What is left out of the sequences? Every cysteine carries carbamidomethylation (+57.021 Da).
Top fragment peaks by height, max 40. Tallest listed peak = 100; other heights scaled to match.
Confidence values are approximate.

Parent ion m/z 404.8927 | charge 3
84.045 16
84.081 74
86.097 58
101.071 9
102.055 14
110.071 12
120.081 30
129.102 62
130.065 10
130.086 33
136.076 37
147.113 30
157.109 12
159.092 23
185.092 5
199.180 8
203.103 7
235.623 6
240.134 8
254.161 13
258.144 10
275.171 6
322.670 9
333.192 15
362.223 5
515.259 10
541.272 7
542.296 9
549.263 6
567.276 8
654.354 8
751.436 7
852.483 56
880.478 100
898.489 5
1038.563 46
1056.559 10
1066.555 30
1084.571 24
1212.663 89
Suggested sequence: RPPRPFEWK
Confidence: almost certain
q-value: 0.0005; Neutral mass: 1211.656 Da; Residues the ladder does not order: P3-F6
Marked peaks: 84.05: imm E-H2O | 84.08: imm K-NH3 | 102.06: imm E | 120.08: imm F | 129.10: y1-H2O | 130.09: y1-NH3 | 147.11: y1 | 159.09: imm W | 254.16: b2 | 333.19: y2 | 751.44: b6 | 852.48: a7 | 880.48: b7 | 1038.56: a8 | 1056.56: y8 | 1066.56: b8 | 1212.66: p

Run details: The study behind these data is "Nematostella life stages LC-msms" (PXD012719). The sample was sourced from Nematostella vectensis. Digestion protease: trypsin. MS used: Q Exactive. Processing: isotope clusters collapsed and converted to charge 1; other peaks left as measured.